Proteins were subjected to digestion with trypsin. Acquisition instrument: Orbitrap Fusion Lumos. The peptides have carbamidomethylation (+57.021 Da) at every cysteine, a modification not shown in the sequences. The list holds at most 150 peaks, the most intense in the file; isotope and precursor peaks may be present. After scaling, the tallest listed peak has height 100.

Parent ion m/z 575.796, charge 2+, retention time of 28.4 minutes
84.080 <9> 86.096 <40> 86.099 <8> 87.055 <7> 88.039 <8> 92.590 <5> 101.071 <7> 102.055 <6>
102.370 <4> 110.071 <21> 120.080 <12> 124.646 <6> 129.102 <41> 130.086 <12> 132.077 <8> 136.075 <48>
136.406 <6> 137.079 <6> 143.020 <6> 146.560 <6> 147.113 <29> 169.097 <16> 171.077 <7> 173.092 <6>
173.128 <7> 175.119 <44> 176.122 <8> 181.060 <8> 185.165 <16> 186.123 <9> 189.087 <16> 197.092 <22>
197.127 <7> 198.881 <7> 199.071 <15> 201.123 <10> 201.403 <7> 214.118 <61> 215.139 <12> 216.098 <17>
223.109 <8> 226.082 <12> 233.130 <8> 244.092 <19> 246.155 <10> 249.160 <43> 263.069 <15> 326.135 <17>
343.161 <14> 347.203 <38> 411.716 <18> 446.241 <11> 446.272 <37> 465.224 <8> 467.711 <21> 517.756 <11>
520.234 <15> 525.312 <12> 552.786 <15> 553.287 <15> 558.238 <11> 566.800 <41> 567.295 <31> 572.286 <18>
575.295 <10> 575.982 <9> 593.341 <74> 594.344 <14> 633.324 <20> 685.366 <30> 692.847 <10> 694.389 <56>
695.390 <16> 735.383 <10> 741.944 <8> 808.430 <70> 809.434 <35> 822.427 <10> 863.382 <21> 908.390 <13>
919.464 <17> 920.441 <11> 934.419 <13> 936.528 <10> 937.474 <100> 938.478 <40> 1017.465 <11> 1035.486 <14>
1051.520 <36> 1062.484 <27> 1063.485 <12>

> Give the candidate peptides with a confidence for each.
VNENTFVTAR - 0.99

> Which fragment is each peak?
87.055 [immonium N], 102.055 [immonium E], 120.080 [immonium F], 173.092 [int TA], 173.128 [int VT-CO], 175.119 [y1], 176.122 [y1 M+1], 186.123 [a2], 197.092 [b2-NH3], 201.123 [int VT], 214.118 [b2], 216.098 [int NT], 226.082 [int NE-H2O], 244.092 [int NE], 246.155 [y2], 326.135 [b3-NH3], 343.161 [b3], 347.203 [y3], 446.272 [y4], 593.341 [y5], 594.344 [y5 M+1], 694.389 [y6], 695.390 [y6 M+1], 808.430 [y7], 809.434 [y7 M+1], 919.464 [y8-H2O], 920.441 [y8-NH3], 937.474 [y8], 938.478 [y8 M+1], 1051.520 [y9]

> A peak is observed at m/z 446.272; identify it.
m/z 446.272 corresponds to y4, i.e. the last 4 residues (VTAR), charge 1+.

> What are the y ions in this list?
y1, y2, y3, y4, y5, y6, y7, y8 and y9.